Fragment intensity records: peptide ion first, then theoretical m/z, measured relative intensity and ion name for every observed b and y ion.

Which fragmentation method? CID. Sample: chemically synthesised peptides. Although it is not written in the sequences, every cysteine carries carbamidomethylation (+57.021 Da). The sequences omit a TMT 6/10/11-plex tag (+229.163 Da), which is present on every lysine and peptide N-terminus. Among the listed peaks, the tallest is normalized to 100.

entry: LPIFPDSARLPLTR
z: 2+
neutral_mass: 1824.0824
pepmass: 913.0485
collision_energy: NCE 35
Mz: [343.25, 440.31, 457.28, 486.30, 514.80, 553.39, 563.32, 599.39, 613.86, 636.86, 670.40, 693.40, 700.46, 718.93, 741.92, 755.49, 775.47, 797.51, 826.53, 999.57, 1028.58, 1070.61, 1125.64, 1226.71, 1272.71, 1339.79, 1385.79, 1482.84, 1549.93, 1650.98]
I: [78, 7, 11, 21, 4, 32, 5, 27, 10, 11, 12, 6, 68, 17, 100, 9, 6, 9, 39, 5, 5, 5, 23, 17, 10, 17, 4, 50, 5, 24]
label: ["b1", "b2", "y8²⁺", "y4", "y9²⁺", "b3", "y10²⁺", "y5", "b9²⁺", "y11²⁺", "b10²⁺", "y12²⁺", "b4", "b11²⁺", "y13²⁺", "y6", "b12²⁺", "b5", "y7", "b7", "y9", "b8", "y10", "b9", "y11", "b10", "y12", "y13", "b12", "b13"]

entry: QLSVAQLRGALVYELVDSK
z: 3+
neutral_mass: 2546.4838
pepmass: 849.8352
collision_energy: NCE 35
Mz: [358.23, 376.28, 463.31, 471.31, 558.34, 563.35, 578.33, 591.33, 627.38, 657.41, 677.40, 683.39, 728.45, 733.46, 790.49, 814.99, 856.51, 879.51, 910.53, 919.53, 936.05, 946.05, 969.59, 985.59, 995.58, 1039.10, 1043.10, 1082.59, 1086.61, 1095.64, 1181.66, 1182.72, 1294.75, 1366.84, 1422.80, 1465.91]
I: [6, 7, 48, 4, 4, 6, 13, 2, 3, 5, 13, 6, 4, 15, 14, 8, 4, 18, 2, 4, 27, 3, 3, 15, 4, 16, 100, 8, 8, 25, 4, 1, 1, 1, 3, 2]
label: ["b1", "y1", "y2", "b2", "b3", "b8²⁺", "y3", "y8²⁺", "b10²⁺", "b4", "y4", "y10²⁺", "b5", "b12²⁺", "y5", "b13²⁺", "b6", "b14²⁺", "y14²⁺", "y6", "b15²⁺", "y15²⁺", "b7", "b16²⁺", "y16²⁺", "y17²⁺", "b17²⁺", "y7", "b18²⁺", "y18²⁺", "y8", "b9", "y9", "b11", "y11", "b12"]

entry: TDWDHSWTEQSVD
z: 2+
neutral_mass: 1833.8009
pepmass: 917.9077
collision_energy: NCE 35
Mz: [446.24, 486.22, 579.26, 629.79, 632.32, 678.29, 694.31, 695.29, 747.35, 752.80, 758.34, 801.85, 851.39, 864.37, 884.41, 971.44, 1088.46, 1157.52, 1258.57, 1387.61, 1389.57]
I: [3, 2, 2, 3, 2, 1, 5, 2, 6, 14, 20, 100, 58, 3, 8, 3, 2, 4, 1, 3, 1]
label: ["b2", "b6²⁺", "b7²⁺", "b8²⁺", "b3", "y6", "b9²⁺", "y11²⁺", "b4", "y12²⁺", "b10²⁺", "b11²⁺", "b12²⁺", "y7", "b5", "b6", "y9", "b7", "b8", "b9", "y11"]

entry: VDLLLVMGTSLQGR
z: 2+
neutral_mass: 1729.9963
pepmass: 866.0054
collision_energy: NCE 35
Mz: [329.24, 359.70, 360.20, 444.27, 473.28, 474.75, 531.29, 557.35, 560.32, 587.83, 644.38, 661.36, 670.43, 701.89, 718.38, 783.52, 849.42, 882.59, 948.49, 1013.63, 1061.58, 1070.65, 1171.70, 1174.66, 1258.73, 1287.75, 1371.81, 1402.77, 1499.87, 1556.89]
I: [14, 6, 3, 100, 11, 5, 2, 54, 13, 5, 5, 19, 89, 14, 60, 90, 79, 63, 63, 33, 76, 13, 6, 41, 3, 79, 3, 35, 3, 5]
label: ["b1", "y7²⁺", "y3", "b2", "y4", "y9²⁺", "y10²⁺", "b3", "y5", "y11²⁺", "y12²⁺", "y6", "b4", "y13²⁺", "y7", "b5", "y8", "b6", "y9", "b7", "y10", "b8", "b9", "y11", "b10", "y12", "b11", "y13", "b12", "b13"]

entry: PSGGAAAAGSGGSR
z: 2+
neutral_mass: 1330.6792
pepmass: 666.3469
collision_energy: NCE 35
Mz: [319.17, 327.22, 367.18, 376.19, 414.26, 459.72, 463.23, 471.28, 503.24, 520.25, 528.30, 591.28, 599.34, 662.32, 670.37, 733.36, 741.41, 804.40, 812.45, 861.42, 869.47, 918.44, 956.50, 1005.47, 1013.52, 1070.54, 1157.57]
I: [2, 3, 1, 6, 28, 2, 7, 18, 22, 22, 28, 29, 71, 2, 36, 39, 100, 19, 81, 35, 39, 63, 36, 44, 18, 18, 41]
label: ["y3", "b1", "y9²⁺", "y4", "b2", "y12²⁺", "y5", "b3", "y13²⁺", "y6", "b4", "y7", "b5", "y8", "b6", "y9", "b7", "y10", "b8", "y11", "b9", "y12", "b10", "y13", "b11", "b12", "b13"]

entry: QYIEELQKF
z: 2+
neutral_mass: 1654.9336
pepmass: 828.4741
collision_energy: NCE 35
Mz: [358.23, 521.29, 523.34, 568.33, 634.38, 649.86, 651.40, 745.93, 763.42, 764.49, 892.46, 893.53, 1005.55, 1022.57, 1133.60, 1135.66, 1298.72]
I: [38, 44, 35, 1, 44, 2, 26, 100, 45, 54, 48, 51, 30, 57, 35, 43, 51]
label: ["b1", "b2", "y2", "y7²⁺", "b3", "y8²⁺", "y3", "b8²⁺", "b4", "y4", "b5", "y5", "b6", "y6", "b7", "y7", "y8"]

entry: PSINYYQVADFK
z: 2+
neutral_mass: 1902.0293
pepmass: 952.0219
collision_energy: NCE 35
Mz: [376.28, 414.26, 523.34, 527.34, 638.37, 641.38, 709.41, 804.45, 808.48, 936.54, 967.51, 1095.57, 1099.60, 1194.64, 1262.66, 1265.67, 1376.70, 1380.70, 1489.79, 1527.77, 1576.82]
I: [13, 13, 100, 12, 15, 22, 22, 26, 17, 8, 14, 28, 23, 22, 14, 13, 21, 81, 4, 8, 3]
label: ["y1", "b2", "y2", "b3", "y3", "b4", "y4", "b5", "y5", "y6", "b6", "b7", "y7", "b8", "y8", "b9", "y9", "b10", "y10", "b11", "y11"]

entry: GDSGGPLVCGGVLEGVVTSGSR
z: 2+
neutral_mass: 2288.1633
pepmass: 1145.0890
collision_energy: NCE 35
Mz: [402.22, 489.25, 507.25, 546.27, 603.29, 606.32, 700.35, 705.39, 738.88, 762.41, 795.42, 813.43, 891.45, 900.97, 912.50, 944.48, 1002.00, 1004.54, 1072.53, 1103.61, 1129.55, 1160.63, 1186.57, 1217.65, 1285.64, 1377.68, 1398.72, 1476.75, 1527.77, 1584.79, 1589.83, 1683.86, 1686.88, 1743.91, 1782.93, 1800.93, 1887.96]
I: [41, 7, 7, 26, 26, 22, 15, 7, 4, 85, 7, 44, 22, 11, 67, 37, 4, 33, 30, 56, 19, 11, 15, 52, 44, 100, 26, 41, 70, 15, 7, 26, 22, 15, 15, 4, 63]
label: ["b2", "b3", "y5", "b4", "b5", "y6", "b6", "y7", "y15²⁺", "y8", "y16²⁺", "b7", "y9", "y19²⁺", "b8", "y20²⁺", "y21²⁺", "y10", "b9", "y11", "b10", "y12", "b11", "y13", "b12", "y14", "b13", "y15", "b14", "b15", "y16", "b16", "y17", "y18", "b17", "y19", "y20"]